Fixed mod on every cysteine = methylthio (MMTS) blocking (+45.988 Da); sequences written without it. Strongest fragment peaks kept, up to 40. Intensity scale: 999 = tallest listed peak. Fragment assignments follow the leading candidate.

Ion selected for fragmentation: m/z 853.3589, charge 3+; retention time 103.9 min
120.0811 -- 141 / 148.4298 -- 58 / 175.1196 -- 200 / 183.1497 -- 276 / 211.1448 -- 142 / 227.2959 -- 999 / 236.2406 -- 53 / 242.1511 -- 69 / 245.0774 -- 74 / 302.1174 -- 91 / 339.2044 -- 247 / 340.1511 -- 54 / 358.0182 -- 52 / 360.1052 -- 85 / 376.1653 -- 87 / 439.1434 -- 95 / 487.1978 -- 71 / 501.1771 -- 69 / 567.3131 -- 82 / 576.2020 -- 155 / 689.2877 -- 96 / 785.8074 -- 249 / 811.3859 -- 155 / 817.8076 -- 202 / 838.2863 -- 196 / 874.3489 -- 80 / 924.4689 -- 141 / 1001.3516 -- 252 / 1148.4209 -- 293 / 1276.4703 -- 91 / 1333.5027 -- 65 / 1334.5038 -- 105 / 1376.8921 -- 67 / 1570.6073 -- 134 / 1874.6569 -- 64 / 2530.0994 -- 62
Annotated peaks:
mz,ion
120.0811,imm(F)
175.1196,y1
183.1497,a2
211.1448,b2
242.1511,internal LQ
245.0774,internal DE
302.1174,internal P[+15.9949]GM
339.2044,b3
360.1052,internal DED
439.1434,y3
487.1978,internal P[+15.9949]GMGQ
501.1771,y7++
567.3131,b5
576.2020,y4
689.2877,y5
811.3859,b7
817.8076,y13++
838.2863,y6
874.3489,y14++
924.4689,b8
1001.3516,y7
1148.4209,y8
1276.4703,y9
1333.5027,y10
1334.5038,y10 iso1
Assignment: PLQLDEDLP[+15.9949]GMGQFYCLHCDR
Confidence: 0.50
Alternatives: PLQLDEDLPGM[+15.9949]GQFYCLHCDR (0.50)
The site of the modification is ambiguous.
Observed mass: 2557.055 Da

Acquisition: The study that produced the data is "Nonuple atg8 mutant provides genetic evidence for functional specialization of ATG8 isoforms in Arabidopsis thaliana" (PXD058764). Taxon: Arabidopsis thaliana. Conditions of this sample: strain: Col-0; material: seedlings, 7-day-old; extract: streptavidin pull-down of biotinylated proteins, on-bead trypsin digest. Digested with trypsin. Mass spectrometer Orbitrap Exploris 480, fragmentation HCD.